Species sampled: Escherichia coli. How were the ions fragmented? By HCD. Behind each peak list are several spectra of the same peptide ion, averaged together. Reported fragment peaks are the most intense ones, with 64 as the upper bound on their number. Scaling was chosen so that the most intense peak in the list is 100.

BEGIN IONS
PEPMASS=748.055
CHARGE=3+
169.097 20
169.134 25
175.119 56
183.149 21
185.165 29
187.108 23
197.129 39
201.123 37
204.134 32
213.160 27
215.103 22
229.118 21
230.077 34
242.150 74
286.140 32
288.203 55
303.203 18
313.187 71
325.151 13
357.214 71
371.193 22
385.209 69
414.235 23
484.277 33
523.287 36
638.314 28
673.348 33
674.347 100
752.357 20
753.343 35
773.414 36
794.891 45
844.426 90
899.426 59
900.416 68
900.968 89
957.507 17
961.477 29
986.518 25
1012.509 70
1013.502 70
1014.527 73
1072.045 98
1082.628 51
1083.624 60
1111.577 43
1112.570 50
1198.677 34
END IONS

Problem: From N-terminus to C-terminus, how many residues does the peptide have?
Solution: It contains 21 residues.

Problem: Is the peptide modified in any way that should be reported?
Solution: Yes, it is modified: deamidation on N2.

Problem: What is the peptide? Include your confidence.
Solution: {"VN(+0.98)GGLLVQDRDLGMVGAEELR": 0.99}

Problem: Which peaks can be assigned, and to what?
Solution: y1 = 175.119; y2 = 288.203; y6 = 674.347; y7 = 773.414; y9 = 961.477; y12²⁺ = 673.348; y14²⁺ = 794.891; y15²⁺ = 844.426; y16²⁺ = 900.968; y17²⁺ = 957.507; y19²⁺ = 1014.527; y20²⁺ = 1072.045; b2 = 215.103; a2 = 187.108; int(N(+0.98)GG) = 230.077; int(DLG) = 286.140

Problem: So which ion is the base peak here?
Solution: That's y6 at m/z 674.347, in other words the last 6 residues (GAEELR), charge 1+.

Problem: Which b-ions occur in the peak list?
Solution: b2.